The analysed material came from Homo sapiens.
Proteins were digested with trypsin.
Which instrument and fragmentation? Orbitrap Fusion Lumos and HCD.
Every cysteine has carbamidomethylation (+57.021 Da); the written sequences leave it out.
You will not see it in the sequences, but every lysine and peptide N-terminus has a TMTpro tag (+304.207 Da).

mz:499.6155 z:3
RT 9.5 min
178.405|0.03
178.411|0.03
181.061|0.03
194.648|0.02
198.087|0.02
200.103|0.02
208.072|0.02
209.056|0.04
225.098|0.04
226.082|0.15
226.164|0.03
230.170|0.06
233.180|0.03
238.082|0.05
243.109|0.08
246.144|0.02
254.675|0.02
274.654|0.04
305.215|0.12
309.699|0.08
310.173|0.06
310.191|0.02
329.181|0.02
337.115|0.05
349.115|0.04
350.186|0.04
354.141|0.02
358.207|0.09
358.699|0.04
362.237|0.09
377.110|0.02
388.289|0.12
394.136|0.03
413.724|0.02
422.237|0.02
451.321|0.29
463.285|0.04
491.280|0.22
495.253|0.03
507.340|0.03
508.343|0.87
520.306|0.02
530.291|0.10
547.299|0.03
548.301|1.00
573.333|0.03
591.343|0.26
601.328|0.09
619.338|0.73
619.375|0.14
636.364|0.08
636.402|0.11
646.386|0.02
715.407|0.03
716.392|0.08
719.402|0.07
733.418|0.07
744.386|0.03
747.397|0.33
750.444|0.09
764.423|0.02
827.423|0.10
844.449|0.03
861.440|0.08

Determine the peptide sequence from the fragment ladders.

The neutral mass is 1495.825 Da for the 3+ precursor at m/z 499.6155.

From the C-terminus, the y series, with water plus one proton (19.018) as its origin:
y1 451.321: +432.303 = K(+304.21)
y2 508.343: +57.022 = G
y3 636.402: +128.059 = Q
y4 750.444: +114.042 = N
From the end of the y ladder to the whole peptide (MH+): 746.39 = a gap that this step does not resolve

The b ladder begins at 1.007 (a proton) and is read from the N-terminus:
b1 362.237: +361.230 = G with the terminal +304.21
b2 491.280: +129.043 = E
b3 548.301: +57.021 = G
b4 619.338: +71.037 = A
b5 747.397: +128.059 = Q
b6 861.440: +114.043 = N
How far from the last b ion to MH+ minus water? 617.38 = a gap that this step does not resolve

The peptide comes out as GEGAQNQGK, calculated mass 1495.824 Da.

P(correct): 0.99
Matched peaks: internal AQ (200.10); y1++ (226.16); internal QN (243.11); y2++ (254.68); cleaved tag (305.22); y3-NH3++ (310.19); b1+ (362.24); y1+ (451.32); a2+ (463.29); b2+ (491.28); y2+ (508.34); a3+ (520.31); b3-H2O+ (530.29); b3+ (548.30); a4+ (591.34); b4-H2O+ (601.33); b4+ (619.34); y3-NH3+ (619.38); y3+ (636.40); a5+ (719.40); y4-NH3+ (733.42); b5+ (747.40); y4+ (750.44); b6+ (861.44)